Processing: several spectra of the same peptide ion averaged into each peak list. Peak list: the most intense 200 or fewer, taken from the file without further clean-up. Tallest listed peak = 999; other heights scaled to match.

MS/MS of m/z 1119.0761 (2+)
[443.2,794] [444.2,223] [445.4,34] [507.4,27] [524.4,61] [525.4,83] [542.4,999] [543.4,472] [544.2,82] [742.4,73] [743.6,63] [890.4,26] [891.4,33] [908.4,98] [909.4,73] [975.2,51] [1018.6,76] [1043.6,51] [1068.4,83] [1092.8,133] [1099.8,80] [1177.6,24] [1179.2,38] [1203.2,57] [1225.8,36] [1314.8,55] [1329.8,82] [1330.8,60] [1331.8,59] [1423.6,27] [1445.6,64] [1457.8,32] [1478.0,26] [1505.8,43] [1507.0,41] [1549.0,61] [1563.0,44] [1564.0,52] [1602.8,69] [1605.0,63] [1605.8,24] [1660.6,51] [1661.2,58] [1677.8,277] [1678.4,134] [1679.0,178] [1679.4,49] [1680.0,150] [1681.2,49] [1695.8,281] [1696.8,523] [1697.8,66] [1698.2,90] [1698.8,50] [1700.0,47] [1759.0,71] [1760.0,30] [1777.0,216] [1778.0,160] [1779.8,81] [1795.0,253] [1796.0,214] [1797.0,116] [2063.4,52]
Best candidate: ISYASLTGDPITEFTVVPGNR, fairly high, 90%
Mods: none
Calculated monoisotopic mass: 2236.1376 Da
Backbone bonds with an ion: 6 of 20
Stretches of unproven order: I1-L6, T7-D9, P10-T12, E13-F14, T15-V16, P18-R21
Peak annotations: y4 (443.2), y5 +V (542.4), y7 +TV (742.4), y9 +EF (1018.6), y12 +PIT (1329.8), y15 +TGD (1602.8), b9 (908.4), b16 (1695.8), b17 +V (1795.0), y5-H2O (524.4), y5-NH3 (525.4), b9-H2O (890.4), b16-H2O (1677.8), b17-H2O (1777.0), y4 isotope (444.2), y5 isotope (543.4), b9 isotope (909.4), b17-H2O isotope (1778.0), b17 isotope (1796.0)

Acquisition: Organism(s): Danio rerio. The fragments were produced by CID. Fragment masses are of low resolution, good to about 0.5 m/z.